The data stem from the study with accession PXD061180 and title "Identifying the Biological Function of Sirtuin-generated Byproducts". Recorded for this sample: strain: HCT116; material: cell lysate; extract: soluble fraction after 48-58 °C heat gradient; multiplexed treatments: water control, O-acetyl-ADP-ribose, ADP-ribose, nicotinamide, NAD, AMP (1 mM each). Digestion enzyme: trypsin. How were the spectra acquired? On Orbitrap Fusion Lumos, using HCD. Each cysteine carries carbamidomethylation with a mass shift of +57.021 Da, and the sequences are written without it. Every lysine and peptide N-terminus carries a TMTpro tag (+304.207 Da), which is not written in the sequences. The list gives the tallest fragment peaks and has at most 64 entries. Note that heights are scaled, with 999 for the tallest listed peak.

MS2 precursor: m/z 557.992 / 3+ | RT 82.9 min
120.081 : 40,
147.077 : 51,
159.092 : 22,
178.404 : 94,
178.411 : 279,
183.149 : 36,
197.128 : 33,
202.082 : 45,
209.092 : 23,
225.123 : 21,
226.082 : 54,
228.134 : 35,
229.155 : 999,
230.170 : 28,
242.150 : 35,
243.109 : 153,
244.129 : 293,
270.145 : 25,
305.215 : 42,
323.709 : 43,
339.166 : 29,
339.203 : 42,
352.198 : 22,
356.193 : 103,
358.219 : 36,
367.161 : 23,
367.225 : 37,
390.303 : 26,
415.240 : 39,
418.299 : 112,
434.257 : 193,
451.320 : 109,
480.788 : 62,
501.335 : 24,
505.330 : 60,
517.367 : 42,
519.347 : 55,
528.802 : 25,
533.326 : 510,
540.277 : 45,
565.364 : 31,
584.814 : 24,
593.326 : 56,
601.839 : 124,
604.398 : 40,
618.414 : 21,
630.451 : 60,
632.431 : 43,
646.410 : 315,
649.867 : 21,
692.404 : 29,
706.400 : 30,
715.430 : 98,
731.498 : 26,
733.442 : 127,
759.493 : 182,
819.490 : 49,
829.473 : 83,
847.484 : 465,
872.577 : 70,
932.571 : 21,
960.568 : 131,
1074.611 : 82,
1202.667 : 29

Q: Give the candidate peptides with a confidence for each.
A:
* EVLSNINQLQPL, high, 99%

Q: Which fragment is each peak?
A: 202.08 -> int. SN | 228.13 -> int. NI | 229.16 -> y2 | 242.15 -> int. QL | 243.11 -> int. NQ | 305.22 -> whole tag | 339.20 -> y3-H2O | 356.19 -> int. INQ | 434.26 -> b1 | 505.33 -> a2 | 533.33 -> b2 | 618.41 -> a3 | 646.41 -> b3 | 715.43 -> b4-H2O | 733.44 -> b4 | 819.49 -> a5 | 829.47 -> b5-H2O | 847.48 -> b5 | 932.57 -> a6 | 960.57 -> b6 | 1074.61 -> b7 | 1202.67 -> b8

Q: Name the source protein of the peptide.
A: Inositol polyphosphate 4-phosphatase type II (INPP4B, O15327), residues 412 to 423.

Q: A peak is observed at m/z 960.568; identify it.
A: The annotation at m/z 960.568 is b6, which stands for the first 6 residues (EVLSNI), charge 1+.

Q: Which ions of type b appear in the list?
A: b1, b2, b3, b4, b5, b6, b7 and b8.

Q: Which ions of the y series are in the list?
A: y2.